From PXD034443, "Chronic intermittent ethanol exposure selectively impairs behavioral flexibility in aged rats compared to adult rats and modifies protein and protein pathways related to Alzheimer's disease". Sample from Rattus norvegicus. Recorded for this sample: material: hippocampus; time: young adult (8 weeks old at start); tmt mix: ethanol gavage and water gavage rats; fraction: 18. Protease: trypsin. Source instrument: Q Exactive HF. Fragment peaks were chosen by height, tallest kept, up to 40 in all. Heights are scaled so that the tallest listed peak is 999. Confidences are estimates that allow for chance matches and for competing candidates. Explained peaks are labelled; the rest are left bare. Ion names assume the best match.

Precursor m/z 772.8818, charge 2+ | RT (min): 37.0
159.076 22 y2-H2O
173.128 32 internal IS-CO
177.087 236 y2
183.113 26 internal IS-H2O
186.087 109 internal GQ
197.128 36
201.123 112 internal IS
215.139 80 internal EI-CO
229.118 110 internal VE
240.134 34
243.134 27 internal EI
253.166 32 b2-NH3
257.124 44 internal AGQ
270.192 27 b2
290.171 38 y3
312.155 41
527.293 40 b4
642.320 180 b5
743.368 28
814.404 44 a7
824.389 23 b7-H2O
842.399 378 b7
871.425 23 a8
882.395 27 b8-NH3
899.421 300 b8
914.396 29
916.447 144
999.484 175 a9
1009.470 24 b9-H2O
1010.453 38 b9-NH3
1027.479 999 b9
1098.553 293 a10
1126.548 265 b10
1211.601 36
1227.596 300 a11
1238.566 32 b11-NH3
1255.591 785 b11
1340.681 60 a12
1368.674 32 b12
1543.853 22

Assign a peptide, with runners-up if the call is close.
1) IREQDEAGQVEISA (99%)

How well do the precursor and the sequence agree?
The calculated m/z comes out at 772.8812, for an error of +0.8 ppm.

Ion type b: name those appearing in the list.
b2, b4, b5, b7, b8, b9, b10, b11 and b12.

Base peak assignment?
At m/z 1027.479: b9, corresponding to the first 9 residues (IREQDEAGQ), charge 1+.

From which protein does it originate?
Hepatic and glial cell adhesion molecule (Hepacam, A0A8I6B3X3), residues 405 to 418.